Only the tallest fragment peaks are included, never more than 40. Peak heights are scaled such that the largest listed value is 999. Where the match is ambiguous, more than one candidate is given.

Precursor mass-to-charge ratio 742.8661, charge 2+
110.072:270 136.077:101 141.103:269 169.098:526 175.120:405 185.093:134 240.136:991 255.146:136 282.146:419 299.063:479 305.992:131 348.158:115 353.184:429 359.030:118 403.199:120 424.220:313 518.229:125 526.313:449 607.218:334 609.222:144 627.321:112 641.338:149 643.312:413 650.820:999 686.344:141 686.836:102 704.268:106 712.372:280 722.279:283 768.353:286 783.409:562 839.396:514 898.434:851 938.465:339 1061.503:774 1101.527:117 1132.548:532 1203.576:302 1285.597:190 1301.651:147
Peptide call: [Acetyl]-AAPAAYDAADTHLR
Est. probability: 0.99
Mods: acetylation on the N-terminus; Chemical formula: C64H97N19O22; Mass error: +8.1 ppm; Protein match: Guanidinoacetate N-methyltransferase (GAMT, Q14353); Taxon: Homo sapiens; Neutral mass: 1483.718 Da; Order taken from the database: T11-L13
Marked peaks:
110.072: immonium H
136.077: immonium Y
141.103: internal AP-CO
169.098: internal AP
175.120: y1
185.093: b2
240.136: internal APA
282.146: b3
353.184: b4
403.199: internal PAAY
424.220: b5
518.229: internal PAAYD
526.313: y4
641.338: y5
650.820: y12²⁺
686.344: y13²⁺
712.372: y6
783.409: y7
898.434: y8
1061.503: y9
1132.548: y10
1203.576: y11

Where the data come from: The sample under study is from Homo sapiens. The method of fragmentation was HCD.